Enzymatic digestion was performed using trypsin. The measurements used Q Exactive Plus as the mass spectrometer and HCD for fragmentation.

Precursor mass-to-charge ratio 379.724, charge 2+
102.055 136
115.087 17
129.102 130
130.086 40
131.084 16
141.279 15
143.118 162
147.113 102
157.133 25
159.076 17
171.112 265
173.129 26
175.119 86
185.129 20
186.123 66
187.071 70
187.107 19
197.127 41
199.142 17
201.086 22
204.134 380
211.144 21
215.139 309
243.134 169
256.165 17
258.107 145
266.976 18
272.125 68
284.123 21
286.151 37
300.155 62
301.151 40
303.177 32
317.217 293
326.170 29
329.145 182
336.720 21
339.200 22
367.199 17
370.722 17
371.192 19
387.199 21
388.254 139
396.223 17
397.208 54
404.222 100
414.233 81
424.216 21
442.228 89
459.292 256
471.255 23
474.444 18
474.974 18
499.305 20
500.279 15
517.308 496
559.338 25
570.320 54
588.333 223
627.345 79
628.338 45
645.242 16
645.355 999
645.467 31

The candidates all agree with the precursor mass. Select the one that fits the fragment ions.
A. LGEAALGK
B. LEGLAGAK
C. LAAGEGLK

LGEAALGK, candidate A.

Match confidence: high, 99%
Peak assignments:
645.355 → y7
204.134 → y2
317.217 → y3
171.112 → b2
459.292 → y5
588.333 → y6
329.145 → GEAA internal
143.118 → a2
258.107 → GEA internal
388.254 → y4
102.055 → immonium E
129.102 → y1-H2O
147.113 → y1
442.228 → b5
414.233 → a5
627.345 → y7-H2O
187.071 → GE internal
272.125 → EAA internal
186.123 → y2-H2O
300.155 → b3
570.320 → y6-H2O
130.086 → y1-NH3
157.133 → AL-CO internal
201.086 → EA internal
424.216 → b5-H2O
185.129 → AL internal
371.192 → b4
187.107 → y2-NH3
370.722 → parent-H2O++
256.165 → AAL internal
159.076 → GE-CO internal